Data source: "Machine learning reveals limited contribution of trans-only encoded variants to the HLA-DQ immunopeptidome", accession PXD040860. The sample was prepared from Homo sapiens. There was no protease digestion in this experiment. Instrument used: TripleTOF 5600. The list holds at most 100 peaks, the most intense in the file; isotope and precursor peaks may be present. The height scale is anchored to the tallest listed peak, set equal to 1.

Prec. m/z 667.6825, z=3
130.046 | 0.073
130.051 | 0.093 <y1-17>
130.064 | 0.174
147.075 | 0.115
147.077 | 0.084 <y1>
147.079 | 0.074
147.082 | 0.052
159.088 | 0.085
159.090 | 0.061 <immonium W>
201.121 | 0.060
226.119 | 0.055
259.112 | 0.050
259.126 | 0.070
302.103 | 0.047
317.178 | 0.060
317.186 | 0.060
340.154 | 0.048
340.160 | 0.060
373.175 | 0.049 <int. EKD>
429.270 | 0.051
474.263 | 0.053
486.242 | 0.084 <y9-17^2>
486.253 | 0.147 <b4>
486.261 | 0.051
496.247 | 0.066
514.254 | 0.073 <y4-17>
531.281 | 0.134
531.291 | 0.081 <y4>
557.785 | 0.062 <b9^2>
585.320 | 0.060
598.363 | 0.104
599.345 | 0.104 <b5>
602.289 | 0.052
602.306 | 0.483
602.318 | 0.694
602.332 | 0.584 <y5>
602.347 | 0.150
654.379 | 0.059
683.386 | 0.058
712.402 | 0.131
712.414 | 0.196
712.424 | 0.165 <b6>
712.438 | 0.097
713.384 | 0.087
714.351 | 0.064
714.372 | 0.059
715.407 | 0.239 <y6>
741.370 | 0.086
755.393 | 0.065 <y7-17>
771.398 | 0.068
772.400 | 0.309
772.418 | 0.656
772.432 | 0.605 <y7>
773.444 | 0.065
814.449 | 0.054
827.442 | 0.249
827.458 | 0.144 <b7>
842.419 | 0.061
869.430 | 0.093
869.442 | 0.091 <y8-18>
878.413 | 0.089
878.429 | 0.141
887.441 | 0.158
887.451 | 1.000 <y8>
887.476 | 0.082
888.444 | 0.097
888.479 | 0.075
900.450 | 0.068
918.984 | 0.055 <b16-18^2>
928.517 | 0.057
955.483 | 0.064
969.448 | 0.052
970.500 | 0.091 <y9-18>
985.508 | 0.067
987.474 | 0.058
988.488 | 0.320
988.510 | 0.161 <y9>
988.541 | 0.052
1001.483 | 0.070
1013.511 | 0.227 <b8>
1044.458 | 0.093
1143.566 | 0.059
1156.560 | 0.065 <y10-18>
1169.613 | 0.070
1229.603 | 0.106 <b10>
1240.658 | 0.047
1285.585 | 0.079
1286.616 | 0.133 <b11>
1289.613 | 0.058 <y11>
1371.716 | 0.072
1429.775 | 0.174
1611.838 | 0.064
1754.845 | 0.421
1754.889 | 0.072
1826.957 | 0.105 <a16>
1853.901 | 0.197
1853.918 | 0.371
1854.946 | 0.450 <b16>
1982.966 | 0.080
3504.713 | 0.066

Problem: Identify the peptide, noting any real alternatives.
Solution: {"LEKDLIDWTDGIAREVQ": 0.99}